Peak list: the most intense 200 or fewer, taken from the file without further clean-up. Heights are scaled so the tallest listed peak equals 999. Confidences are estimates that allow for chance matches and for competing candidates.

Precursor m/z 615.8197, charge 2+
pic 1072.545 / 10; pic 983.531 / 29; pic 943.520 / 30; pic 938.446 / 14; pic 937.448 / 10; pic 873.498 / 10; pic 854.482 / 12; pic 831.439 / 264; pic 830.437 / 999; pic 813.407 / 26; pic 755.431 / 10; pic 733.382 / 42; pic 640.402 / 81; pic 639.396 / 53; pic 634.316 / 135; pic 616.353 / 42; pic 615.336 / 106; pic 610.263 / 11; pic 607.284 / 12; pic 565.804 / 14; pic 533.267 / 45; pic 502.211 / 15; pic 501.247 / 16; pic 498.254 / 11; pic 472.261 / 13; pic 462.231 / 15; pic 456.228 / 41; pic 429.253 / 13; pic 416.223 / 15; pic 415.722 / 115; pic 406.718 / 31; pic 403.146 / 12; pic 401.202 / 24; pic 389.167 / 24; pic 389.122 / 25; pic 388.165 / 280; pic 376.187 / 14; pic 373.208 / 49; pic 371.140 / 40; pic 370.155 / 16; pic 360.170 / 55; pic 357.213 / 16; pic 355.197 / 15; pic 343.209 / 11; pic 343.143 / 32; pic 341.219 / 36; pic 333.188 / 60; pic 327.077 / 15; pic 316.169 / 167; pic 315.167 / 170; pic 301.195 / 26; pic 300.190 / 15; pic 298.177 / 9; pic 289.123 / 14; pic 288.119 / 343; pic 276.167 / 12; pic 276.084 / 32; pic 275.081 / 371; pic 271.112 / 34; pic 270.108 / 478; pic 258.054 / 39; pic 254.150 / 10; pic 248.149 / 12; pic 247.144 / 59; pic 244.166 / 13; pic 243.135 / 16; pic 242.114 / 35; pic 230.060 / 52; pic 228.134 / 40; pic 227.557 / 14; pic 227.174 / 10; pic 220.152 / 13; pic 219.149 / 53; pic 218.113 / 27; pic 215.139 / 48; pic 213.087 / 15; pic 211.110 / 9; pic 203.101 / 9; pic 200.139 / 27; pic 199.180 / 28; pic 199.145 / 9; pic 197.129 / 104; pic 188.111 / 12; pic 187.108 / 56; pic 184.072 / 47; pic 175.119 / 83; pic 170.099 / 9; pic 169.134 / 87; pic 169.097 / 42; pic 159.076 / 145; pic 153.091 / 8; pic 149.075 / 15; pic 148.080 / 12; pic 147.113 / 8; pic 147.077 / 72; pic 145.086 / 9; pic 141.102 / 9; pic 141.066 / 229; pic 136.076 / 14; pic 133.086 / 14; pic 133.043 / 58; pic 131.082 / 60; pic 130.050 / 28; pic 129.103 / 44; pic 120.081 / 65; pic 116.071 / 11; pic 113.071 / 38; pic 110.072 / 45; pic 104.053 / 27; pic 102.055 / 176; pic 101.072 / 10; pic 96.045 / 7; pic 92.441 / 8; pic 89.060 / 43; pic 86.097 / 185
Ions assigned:
175.119,y1+ +R
276.167,y2+ +T
333.188,y3+ +G
462.231,y4+ +E
533.267,y5+ +A
634.316,y6+ +T
733.382,y7+ +V
830.437,y8+ +P
415.722,y8++
943.520,y9+ +I
472.261,y9++
159.076,b2+ +GT
288.119,b3+ +E
401.202,b4+ +I
498.254,b5+ +P
813.407,y8-NH3+
406.718,y8-H2O++
141.066,b2-H2O+
270.108,b3-H2O+
131.082,a2+
373.208,a4+
169.134,internal PV-CO
197.129,internal PV
215.139,internal EI-CO
243.135,internal EI
298.177,internal PVT
86.097,immonium L/I
102.055,immonium E
271.112,b3-H2O+ isotope
289.123,b3+ isotope
416.223,y8++ isotope
831.439,y8+ isotope
Candidates:
1. GTEIPVTAEGTR (prob. 0.99)
PTMs: none
Calculated mass: 1229.6252 Da
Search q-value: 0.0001
Source protein: Outer membrane protein beta-barrel domain-containing protein (MXAN_3667, Q1D669)
Taxon: Myxococcus xanthus
Observed mass: 1229.625 Da
Residues whose order the peaks leave open: G1-T2

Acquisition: This one is from Myxococcus xanthus DK 1622. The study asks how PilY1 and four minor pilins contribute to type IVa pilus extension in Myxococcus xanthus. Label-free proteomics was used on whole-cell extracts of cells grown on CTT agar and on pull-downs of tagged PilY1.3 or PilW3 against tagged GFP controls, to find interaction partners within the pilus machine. Experimental condition: strain: DK1622 derivative. Protein cleavage by trypsin. Instrument = Q Exactive.